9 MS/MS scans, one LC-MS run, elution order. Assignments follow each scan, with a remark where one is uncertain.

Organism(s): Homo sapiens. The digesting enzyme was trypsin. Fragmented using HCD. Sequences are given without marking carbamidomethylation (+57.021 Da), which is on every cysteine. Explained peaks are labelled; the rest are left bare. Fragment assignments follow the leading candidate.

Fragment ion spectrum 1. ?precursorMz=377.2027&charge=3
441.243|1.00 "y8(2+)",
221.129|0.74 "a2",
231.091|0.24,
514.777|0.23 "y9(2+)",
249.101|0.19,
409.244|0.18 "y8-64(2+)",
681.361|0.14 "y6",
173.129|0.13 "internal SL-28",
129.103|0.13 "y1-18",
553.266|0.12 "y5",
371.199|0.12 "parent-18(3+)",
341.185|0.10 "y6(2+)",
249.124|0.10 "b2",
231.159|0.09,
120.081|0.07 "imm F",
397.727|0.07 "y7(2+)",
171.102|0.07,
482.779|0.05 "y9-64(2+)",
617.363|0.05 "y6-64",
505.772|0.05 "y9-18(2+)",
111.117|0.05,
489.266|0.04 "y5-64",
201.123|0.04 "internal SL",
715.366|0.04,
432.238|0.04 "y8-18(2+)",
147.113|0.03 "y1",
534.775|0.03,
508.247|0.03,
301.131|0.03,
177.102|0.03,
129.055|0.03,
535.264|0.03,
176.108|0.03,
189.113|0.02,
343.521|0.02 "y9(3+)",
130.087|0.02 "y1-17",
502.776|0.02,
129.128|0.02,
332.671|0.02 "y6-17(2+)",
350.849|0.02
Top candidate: TFSLKGM[Oxidation]TTK
Certainty: 99%
Mods: oxidation on M7 | Source protein: Sorting nexin-4 (SNX4, O95219)

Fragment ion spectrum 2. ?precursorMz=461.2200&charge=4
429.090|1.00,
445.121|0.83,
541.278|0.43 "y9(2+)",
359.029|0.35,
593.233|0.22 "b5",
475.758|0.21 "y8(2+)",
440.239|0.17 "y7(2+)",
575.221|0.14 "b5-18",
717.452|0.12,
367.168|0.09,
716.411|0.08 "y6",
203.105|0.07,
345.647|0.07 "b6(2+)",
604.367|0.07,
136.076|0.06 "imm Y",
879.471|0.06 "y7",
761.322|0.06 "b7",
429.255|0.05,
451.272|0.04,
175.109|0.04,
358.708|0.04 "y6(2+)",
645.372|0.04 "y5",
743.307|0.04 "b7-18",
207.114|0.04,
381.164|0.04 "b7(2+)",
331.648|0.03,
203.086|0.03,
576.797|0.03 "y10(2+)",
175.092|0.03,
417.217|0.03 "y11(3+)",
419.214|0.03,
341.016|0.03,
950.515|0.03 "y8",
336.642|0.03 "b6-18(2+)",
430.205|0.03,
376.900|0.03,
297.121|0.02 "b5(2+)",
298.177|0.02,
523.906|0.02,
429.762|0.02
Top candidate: EDHPNPAMAYANEVKR
Certainty: 90%
Mods: none | Source protein: 5-phosphohydroxy-L-lysine phospho-lyase (PHYKPL, Q8IUZ5)

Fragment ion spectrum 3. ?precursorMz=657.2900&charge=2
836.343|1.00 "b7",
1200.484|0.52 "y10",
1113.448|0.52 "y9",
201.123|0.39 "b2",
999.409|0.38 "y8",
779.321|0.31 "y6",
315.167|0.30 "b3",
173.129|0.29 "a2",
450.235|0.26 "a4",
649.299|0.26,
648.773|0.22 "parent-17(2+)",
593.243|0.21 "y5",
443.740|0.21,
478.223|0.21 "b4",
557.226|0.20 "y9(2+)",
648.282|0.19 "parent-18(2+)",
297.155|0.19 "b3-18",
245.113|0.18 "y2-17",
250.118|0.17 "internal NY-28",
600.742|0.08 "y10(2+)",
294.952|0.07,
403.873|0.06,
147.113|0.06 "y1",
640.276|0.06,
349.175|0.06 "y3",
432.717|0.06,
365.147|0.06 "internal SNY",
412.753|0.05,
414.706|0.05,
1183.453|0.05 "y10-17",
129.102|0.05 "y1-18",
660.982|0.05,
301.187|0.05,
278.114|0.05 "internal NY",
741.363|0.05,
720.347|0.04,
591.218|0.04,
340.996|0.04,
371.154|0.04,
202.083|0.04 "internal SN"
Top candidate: ISNYGWDQ[Deamidated]SDK
Certainty: 99%
Mods: deamidation on Q8 | Source protein: Calcyclin-binding protein (CACYBP, Q9HB71)

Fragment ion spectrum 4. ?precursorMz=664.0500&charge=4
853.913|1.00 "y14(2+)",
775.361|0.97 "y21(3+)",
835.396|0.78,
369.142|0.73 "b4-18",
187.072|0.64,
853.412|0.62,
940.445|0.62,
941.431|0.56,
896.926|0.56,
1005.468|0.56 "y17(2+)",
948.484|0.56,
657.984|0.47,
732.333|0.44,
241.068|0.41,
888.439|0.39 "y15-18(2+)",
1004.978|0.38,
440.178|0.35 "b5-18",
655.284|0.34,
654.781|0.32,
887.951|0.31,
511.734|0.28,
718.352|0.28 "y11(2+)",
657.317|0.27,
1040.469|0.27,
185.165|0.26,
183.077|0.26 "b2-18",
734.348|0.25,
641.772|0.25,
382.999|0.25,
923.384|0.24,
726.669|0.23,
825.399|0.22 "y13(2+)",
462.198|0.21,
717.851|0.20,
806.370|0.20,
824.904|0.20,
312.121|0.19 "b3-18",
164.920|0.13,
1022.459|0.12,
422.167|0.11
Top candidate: EAEGAGEESSGVDTM[Oxidation]THNNFWLKK
Certainty: 60%

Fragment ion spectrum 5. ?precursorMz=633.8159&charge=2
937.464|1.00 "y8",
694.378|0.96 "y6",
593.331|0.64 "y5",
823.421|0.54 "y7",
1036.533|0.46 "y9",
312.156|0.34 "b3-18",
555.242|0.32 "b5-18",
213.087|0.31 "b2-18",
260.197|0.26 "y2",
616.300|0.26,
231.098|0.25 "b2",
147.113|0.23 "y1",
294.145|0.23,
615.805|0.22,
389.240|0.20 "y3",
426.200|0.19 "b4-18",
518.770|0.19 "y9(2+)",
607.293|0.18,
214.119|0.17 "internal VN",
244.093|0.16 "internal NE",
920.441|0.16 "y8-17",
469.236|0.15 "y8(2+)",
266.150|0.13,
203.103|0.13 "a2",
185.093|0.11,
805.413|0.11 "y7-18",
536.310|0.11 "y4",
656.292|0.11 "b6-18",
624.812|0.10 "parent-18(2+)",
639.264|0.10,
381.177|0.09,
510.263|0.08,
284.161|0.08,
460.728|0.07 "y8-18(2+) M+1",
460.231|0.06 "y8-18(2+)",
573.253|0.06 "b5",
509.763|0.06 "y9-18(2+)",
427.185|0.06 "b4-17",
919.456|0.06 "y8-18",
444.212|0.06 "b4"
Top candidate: ETVNETGFQ[Deamidated]LK
Certainty: 99%
Mods: deamidation on Q9 | Source protein: Sorting nexin-4 (SNX4, O95219)

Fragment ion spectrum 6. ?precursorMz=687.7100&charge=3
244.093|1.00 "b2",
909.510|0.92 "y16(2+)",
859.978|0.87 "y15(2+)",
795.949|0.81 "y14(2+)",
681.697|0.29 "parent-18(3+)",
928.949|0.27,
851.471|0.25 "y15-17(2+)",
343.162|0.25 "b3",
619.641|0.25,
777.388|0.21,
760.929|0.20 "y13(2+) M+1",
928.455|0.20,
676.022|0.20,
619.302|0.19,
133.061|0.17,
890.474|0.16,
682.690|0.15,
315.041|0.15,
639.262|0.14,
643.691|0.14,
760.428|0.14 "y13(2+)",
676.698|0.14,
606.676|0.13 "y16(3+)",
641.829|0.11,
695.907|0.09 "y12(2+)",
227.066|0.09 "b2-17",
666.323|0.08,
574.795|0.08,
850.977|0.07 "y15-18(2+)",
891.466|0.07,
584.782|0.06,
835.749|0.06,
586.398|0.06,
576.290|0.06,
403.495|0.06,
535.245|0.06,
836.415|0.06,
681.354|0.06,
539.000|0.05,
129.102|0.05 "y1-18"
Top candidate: DQVQAEYEAKLEAVALRK
Certainty: 90%
Mods: none | Source protein: Sorting nexin-30 (SNX30, Q5VWJ9)

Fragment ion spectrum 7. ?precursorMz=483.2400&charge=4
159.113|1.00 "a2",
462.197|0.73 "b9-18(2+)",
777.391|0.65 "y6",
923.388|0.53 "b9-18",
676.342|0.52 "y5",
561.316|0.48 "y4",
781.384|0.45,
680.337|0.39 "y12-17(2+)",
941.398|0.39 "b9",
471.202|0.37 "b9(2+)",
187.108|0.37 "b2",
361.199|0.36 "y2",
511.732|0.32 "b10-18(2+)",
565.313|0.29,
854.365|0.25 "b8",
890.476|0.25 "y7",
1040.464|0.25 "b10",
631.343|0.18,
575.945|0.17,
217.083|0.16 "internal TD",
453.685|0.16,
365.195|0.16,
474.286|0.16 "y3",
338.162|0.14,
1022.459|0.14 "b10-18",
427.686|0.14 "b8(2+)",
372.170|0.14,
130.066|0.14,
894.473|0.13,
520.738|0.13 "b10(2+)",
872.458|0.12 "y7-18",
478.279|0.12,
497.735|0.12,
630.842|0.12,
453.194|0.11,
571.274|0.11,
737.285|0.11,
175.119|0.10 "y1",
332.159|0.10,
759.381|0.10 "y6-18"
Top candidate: SVEHTDGQSVLTDSLWR
Certainty: 99%
Mods: none | Source protein: Sorting nexin-4 (SNX4, O95219)

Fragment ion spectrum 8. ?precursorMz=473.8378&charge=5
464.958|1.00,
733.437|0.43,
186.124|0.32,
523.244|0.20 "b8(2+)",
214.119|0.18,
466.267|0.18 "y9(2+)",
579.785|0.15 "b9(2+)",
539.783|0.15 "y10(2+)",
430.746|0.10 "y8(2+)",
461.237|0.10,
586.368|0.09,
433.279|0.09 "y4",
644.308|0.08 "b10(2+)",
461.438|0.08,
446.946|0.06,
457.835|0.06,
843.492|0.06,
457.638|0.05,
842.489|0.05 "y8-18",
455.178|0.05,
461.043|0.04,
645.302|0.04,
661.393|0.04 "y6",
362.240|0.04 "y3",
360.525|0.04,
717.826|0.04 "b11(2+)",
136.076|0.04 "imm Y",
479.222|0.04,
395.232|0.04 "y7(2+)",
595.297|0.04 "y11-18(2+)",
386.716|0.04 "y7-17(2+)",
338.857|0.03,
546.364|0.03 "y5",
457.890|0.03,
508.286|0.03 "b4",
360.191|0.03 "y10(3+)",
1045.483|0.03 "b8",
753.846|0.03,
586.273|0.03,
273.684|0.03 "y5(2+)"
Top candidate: KHELMQYDLEM[Oxidation]AAQDLASKK
Certainty: 99%
Mods: oxidation on M11 | Source protein: Sorting nexin-4 (SNX4, O95219)

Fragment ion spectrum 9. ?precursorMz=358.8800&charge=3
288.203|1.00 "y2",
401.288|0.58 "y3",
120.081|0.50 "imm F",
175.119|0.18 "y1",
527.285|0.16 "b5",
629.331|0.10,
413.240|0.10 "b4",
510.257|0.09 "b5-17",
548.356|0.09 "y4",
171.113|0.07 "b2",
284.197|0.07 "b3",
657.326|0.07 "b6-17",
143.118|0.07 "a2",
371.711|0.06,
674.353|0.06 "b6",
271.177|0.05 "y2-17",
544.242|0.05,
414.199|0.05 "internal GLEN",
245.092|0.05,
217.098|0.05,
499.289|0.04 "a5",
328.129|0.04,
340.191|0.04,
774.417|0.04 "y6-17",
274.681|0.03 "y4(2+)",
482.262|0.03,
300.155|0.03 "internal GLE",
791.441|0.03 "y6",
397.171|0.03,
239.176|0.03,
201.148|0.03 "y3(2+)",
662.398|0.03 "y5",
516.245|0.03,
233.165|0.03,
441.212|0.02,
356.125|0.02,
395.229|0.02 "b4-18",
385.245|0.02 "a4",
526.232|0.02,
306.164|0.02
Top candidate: IGLENFLLR
Certainty: 90%
Mods: none | Source protein: Sorting nexin-4 (SNX4, O95219)